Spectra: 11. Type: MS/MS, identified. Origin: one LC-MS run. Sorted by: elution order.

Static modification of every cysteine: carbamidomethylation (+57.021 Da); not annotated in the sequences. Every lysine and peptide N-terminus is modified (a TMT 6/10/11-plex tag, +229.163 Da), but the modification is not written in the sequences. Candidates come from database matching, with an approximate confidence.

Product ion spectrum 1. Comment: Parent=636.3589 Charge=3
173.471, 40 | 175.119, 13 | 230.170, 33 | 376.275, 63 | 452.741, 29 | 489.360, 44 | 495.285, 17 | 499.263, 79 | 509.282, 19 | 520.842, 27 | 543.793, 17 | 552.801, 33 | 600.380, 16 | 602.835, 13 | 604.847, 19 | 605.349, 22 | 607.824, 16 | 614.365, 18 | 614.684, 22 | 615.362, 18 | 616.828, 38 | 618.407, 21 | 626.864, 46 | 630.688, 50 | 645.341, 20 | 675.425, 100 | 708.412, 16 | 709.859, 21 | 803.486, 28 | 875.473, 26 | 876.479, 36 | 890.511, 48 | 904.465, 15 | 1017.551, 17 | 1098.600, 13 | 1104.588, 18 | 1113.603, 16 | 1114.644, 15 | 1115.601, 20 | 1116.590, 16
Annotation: y1 376.275; y2 489.360; y3 618.407; y4 675.425; y5 803.486; y6 890.511; b7 904.465; b7²⁺ 452.741; b8 1017.551; b8²⁺ 509.282; b9 1104.588; b9²⁺ 552.801; b10²⁺ 616.828; b11²⁺ 645.341; b12²⁺ 709.859; y3-H2O 600.380; b9-H2O²⁺ 543.793; b10-H2O²⁺ 607.824; a7 876.479; precursor-NH3³⁺ 630.688; whole tag 230.170
Suggested sequence: RDGGTSTLSQGEIK - 99%
Molecular formula: C74[13C]8H141N21[15N]2O28; Calculated mass: 1906.0525 Da; Mass error: +1.2 ppm; Intensity explained: 60%; Backbone bonds with an ion: 7 of 13; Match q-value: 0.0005; Species: Chlamydomonas reinhardtii

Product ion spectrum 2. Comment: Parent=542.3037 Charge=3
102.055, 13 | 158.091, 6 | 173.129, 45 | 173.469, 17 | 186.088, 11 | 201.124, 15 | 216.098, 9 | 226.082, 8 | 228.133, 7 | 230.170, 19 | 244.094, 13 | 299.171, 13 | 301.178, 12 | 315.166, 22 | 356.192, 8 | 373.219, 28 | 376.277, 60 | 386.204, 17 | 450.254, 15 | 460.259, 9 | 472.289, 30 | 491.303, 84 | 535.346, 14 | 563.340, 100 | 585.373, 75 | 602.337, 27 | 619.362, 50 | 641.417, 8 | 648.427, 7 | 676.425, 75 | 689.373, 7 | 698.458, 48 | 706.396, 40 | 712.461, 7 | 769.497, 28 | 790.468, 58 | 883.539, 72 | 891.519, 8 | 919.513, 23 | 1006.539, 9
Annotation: y1 376.277; y2 491.303; y3 619.362; y4 706.396; b2 450.254; b3 563.340; b4 676.425; b5 790.468; b6 919.513; b7 1006.539; y3-NH3 602.337; y3-H2O²⁺ 301.178; y4-NH3 689.373; a3 535.346; a4 648.427; a6 891.519; internal-SQ 216.098; internal-NE-H2O 226.082; internal-LN 228.133; internal-NE 244.094; imm. E 102.055; whole tag 230.170
Suggested sequence: YGLLNESQDK - 99%
Molecular formula: C66[13C]8H119N15[15N]2O23; Calculated mass: 1623.8874 Da; Mass error: +1.2 ppm; Intensity explained: 59%; Backbone bonds with an ion: 8 of 9; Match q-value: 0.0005

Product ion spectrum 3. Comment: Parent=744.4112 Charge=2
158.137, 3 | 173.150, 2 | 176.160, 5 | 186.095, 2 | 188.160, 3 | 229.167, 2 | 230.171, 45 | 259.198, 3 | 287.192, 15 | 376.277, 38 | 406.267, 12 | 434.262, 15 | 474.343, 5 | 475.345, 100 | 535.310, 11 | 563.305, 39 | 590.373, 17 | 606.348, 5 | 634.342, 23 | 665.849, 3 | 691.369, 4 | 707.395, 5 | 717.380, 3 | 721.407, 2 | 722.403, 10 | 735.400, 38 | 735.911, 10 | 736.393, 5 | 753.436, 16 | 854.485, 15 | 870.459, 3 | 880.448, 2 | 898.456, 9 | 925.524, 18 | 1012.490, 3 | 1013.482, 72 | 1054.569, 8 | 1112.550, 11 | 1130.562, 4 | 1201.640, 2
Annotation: y1 376.277; y2 475.345; y3 590.373; y4 753.436; y5 854.485; y6 925.524; y7 1054.569; y8 1201.640; b1 287.192; b2 434.262; b3 563.305; b4 634.342; b6 898.456; b7 1013.482; b8 1112.550; b5-H2O 717.380; b6-H2O 880.448; a1 259.198; a2 406.267; a3 535.310; a4 606.348; a6 870.459; whole tag 230.171
Suggested sequence: GFEATYDVK - 99%
Molecular formula: C63[13C]8H108N12[15N]2O20; Calculated mass: 1486.8073 Da; Mass error: +0.3 ppm; Intensity explained: 82%; Backbone bonds with an ion: 8 of 8; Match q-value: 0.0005

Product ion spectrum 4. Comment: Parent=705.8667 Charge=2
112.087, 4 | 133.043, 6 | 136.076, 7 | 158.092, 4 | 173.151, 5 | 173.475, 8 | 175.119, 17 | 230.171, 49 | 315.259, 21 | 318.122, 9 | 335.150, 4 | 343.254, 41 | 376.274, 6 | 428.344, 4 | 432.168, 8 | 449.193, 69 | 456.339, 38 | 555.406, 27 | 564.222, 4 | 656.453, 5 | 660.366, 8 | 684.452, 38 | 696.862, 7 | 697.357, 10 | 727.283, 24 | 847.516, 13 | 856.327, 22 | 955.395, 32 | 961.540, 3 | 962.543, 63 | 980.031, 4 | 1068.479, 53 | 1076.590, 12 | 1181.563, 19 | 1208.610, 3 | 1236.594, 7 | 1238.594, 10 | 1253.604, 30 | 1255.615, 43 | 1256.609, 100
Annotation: y1 175.119; y2 335.150; y3 449.193; y4 564.222; y5 727.283; y6 856.327; y7 955.395; y8 1068.479; b1 343.254; b2 456.339; b3 555.406; b4 684.452; b5 847.516; b6 962.543; b7 1076.590; y1-NH3 158.092; y2-NH3 318.122; y3-NH3 432.168; a1 315.259; a2 428.344; a4 656.453; precursor-H2O²⁺ 696.862; precursor-NH3²⁺ 697.357; imm. R-NH3 112.087; imm. C(cam) 133.043; imm. Y 136.076; whole tag 230.171
Suggested sequence: LLVEYDNCR - 99%
Molecular formula: C58[13C]4H100N15[15N]O19S; Calculated mass: 1409.7176 Da; Mass error: +0.9 ppm; Intensity explained: 70%; Backbone bonds with an ion: 8 of 8; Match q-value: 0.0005

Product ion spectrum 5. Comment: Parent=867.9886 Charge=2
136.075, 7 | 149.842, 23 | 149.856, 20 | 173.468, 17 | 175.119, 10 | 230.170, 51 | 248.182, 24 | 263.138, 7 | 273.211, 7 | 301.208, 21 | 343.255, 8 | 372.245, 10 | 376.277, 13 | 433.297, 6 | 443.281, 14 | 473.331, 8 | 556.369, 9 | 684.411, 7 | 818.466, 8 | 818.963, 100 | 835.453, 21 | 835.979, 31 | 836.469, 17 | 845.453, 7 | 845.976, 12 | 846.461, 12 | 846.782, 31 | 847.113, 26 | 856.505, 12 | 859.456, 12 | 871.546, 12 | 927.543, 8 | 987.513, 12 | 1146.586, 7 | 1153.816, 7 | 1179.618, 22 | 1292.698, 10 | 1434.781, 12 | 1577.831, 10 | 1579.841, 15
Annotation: y1 175.119; y11 1179.618; y12 1292.698; y14 1434.781; b1 301.208; b2 372.245; b3 443.281; b4 556.369; b6 684.411; a1 273.211; whole tag 230.170
Suggested sequence: AAAIGAFQTTQLSAR - 90%
Molecular formula: C73[13C]4H128N21[15N]O23; Calculated mass: 1733.9627 Da; Mass error: -0.0 ppm; Intensity explained: 26%; Backbone bonds with an ion: 6 of 14; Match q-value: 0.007; Species: Chlamydomonas reinhardtii

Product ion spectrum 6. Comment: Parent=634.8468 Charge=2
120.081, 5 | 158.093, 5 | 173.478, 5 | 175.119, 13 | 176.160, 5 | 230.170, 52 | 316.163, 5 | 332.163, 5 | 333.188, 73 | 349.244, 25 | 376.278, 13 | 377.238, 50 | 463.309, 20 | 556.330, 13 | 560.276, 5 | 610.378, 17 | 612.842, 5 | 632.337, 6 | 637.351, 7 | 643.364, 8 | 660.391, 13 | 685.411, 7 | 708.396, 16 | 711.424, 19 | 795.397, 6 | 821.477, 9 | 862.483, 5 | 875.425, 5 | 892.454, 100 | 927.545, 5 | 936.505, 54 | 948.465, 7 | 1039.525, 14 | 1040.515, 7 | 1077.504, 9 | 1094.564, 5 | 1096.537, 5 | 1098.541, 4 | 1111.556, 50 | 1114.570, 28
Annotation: y1 175.119; y3 333.188; y6 632.337; y7 795.397; y8 892.454; b1 377.238; b3 637.351; b4 708.396; b5 821.477; b6 936.505; b8 1094.564; y1-NH3 158.093; y3-NH3 316.163; y8-NH3 875.425; a1 349.244; internal-PYA 332.163; internal-PYALD 560.276; imm. F 120.081; whole tag 230.170
Suggested sequence: FPYALDTGR - 99%
Molecular formula: C56[13C]4H90N13[15N]O16; Calculated mass: 1267.6764 Da; Mass error: +2.1 ppm; Intensity explained: 63%; Backbone bonds with an ion: 7 of 8; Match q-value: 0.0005

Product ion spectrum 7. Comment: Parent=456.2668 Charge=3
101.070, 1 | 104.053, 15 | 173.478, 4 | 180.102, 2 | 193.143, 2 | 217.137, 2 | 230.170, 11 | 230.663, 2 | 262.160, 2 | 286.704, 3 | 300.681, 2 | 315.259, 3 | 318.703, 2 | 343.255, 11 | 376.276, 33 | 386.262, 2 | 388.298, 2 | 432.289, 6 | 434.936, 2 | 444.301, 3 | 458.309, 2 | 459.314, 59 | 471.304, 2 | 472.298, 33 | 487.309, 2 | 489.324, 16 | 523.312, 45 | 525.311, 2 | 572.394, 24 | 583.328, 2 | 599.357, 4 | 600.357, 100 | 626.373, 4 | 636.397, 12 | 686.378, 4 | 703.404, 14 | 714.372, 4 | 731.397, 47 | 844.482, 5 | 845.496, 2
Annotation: y1 376.276; y2 523.312; y2²⁺ 262.160; y3 636.397; y3²⁺ 318.703; b1 343.255; b2 472.298; b3 600.357; b4 731.397; b5 844.482; y2-CH4SO 459.314; y3-CH4SO 572.394; y3-CH4SO²⁺ 286.704; b3-NH3 583.328; b4-NH3 714.372; a1 315.259; a2 444.301; a4 703.404; precursor-CH4SO³⁺ 434.936; imm. Q 101.070; imm. M 104.053; whole tag 230.170
Suggested sequence: LEQMLM(+15.99)K - 99%
Molecular formula: C54[13C]8H109N11[15N]2O16S2; Calculated mass: 1365.7766 Da; Mass error: +1.5 ppm; Intensity explained: 88%; Backbone bonds with an ion: 6 of 6; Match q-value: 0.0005; Species: Chlamydomonas reinhardtii

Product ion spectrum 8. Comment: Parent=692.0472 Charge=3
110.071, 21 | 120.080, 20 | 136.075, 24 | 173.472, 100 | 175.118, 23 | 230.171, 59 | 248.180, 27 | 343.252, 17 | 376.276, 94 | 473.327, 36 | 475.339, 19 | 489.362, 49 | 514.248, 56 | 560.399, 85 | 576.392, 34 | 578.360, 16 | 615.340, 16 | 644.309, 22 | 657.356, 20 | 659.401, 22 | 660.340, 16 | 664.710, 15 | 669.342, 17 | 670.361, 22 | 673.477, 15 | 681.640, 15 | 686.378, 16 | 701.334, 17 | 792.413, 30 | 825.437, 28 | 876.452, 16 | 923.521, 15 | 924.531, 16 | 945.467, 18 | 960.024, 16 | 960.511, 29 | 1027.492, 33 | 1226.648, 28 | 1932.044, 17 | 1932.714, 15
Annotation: y1 376.276; y2 489.362; y3 560.399; y4 673.477; b5 825.437; b7 1027.492; b7²⁺ 514.248; b9²⁺ 644.309; b10²⁺ 701.334; precursor-NH3³⁺ 686.378; imm. H 110.071; whole tag 230.171
Suggested sequence: THELDSDLM(+15.99)NLALK - 99%
Molecular formula: C84[13C]8H154N20[15N]2O29S; Calculated mass: 2073.1182 Da; Mass error: +0.8 ppm; Intensity explained: 43%; Backbone bonds with an ion: 7 of 13; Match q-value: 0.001

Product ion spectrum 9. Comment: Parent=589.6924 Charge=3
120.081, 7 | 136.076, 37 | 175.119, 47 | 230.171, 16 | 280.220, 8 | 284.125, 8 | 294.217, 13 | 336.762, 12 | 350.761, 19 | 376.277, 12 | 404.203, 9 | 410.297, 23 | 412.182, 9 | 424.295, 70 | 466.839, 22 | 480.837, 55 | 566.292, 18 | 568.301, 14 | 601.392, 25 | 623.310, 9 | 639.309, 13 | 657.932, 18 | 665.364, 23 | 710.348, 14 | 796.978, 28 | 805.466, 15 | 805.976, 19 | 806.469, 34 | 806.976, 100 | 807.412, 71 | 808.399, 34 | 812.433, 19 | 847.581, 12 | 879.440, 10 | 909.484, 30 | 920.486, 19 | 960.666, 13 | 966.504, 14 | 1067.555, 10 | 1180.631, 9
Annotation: y1 175.119; y4 566.292; y5 623.310; y6 710.348; y7²⁺ 404.203; y8 920.486; y9 1067.555; y10 1180.631; b1²⁺ 294.217; b2²⁺ 350.761; b3 847.581; b3²⁺ 424.295; b4 960.666; b4²⁺ 480.837; b7²⁺ 601.392; b8²⁺ 657.932; b10²⁺ 796.978; imm. F 120.081; imm. Y 136.076; whole tag 230.171
Suggested sequence: KLFLPSGLYDR - 99%
Molecular formula: C78[13C]8H137N17[15N]2O20; Calculated mass: 1766.0496 Da; Mass error: +3.2 ppm; Intensity explained: 48%; Backbone bonds with an ion: 9 of 10; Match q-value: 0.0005; Species: Chlamydomonas reinhardtii

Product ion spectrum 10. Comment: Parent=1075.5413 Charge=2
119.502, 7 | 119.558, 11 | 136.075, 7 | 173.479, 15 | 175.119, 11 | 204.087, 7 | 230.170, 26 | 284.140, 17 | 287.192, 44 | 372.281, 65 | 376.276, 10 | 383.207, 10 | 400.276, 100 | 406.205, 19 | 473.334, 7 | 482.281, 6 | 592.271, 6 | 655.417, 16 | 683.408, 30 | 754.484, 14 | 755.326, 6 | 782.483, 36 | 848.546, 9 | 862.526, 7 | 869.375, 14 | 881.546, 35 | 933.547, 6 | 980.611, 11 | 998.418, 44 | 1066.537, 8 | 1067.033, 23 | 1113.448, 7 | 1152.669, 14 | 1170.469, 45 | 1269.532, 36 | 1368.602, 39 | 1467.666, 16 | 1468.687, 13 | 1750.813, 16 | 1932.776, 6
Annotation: y1 175.119; y4 406.205; y6 592.271; y7 755.326; y8 869.375; y9 998.418; y10 1113.448; y11 1170.469; y12 1269.532; y13 1368.602; y14 1467.666; y16 1750.813; b1 287.192; b2 400.276; b4 683.408; b5 782.483; b6 881.546; b7 980.611; b9 1152.669; a2 372.281; a4 655.417; a5 754.484; precursor-H2O²⁺ 1066.537; precursor-NH3²⁺ 1067.033; internal-PW 284.140; internal-PWV 383.207; imm. Y 136.075; whole tag 230.170
Suggested sequence: GLPWVVVGDENYGEGSSR - 99%
Molecular formula: C92[13C]4H145N24[15N]O31; Calculated mass: 2149.0643 Da; Mass error: +1.7 ppm; Intensity explained: 87%; Backbone bonds with an ion: 13 of 17; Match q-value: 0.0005; Species: Chlamydomonas reinhardtii

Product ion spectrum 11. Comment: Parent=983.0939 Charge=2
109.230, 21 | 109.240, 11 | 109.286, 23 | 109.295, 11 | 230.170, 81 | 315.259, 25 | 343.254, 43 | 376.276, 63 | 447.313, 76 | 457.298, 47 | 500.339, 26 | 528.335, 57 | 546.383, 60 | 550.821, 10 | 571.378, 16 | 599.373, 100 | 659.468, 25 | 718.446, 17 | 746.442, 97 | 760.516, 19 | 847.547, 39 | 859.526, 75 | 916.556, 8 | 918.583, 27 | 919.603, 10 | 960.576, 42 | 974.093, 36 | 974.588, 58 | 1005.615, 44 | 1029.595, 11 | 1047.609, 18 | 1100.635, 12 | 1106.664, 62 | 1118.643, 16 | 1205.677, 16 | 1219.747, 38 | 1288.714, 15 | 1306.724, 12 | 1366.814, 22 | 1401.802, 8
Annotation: y1 376.276; y2 447.313; y3 546.383; y4 659.468; y5 760.516; y6 847.547; y7 918.583; y8 1005.615; y9 1106.664; y10 1219.747; y11 1366.814; b1 343.254; b2 457.298; b3 528.335; b4 599.373; b5 746.442; b6 859.526; b7 960.576; b8 1047.609; b9 1118.643; b10 1205.677; b11 1306.724; b8-H2O 1029.595; b9-H2O 1100.635; b11-H2O 1288.714; b12-H2O 1401.802; a1 315.259; a3 500.339; a4 571.378; a5 718.446; precursor-H2O²⁺ 974.093; precursor-NH3²⁺ 974.588; whole tag 230.170
Suggested sequence: LNAAFLTSASTIVAK - 99%
Molecular formula: C84[13C]8H155N19[15N]2O25; Calculated mass: 1964.1712 Da; Mass error: +1.0 ppm; Intensity explained: 93%; Backbone bonds with an ion: 14 of 14; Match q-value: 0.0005; Species: Chlamydomonas reinhardtii

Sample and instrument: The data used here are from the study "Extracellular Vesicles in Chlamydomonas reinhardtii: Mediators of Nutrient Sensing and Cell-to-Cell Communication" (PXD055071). Derived from Chlamydomonas reinhardtii. Proteins were digested with trypsin. Mass spectrometer Orbitrap Fusion, fragmentation HCD.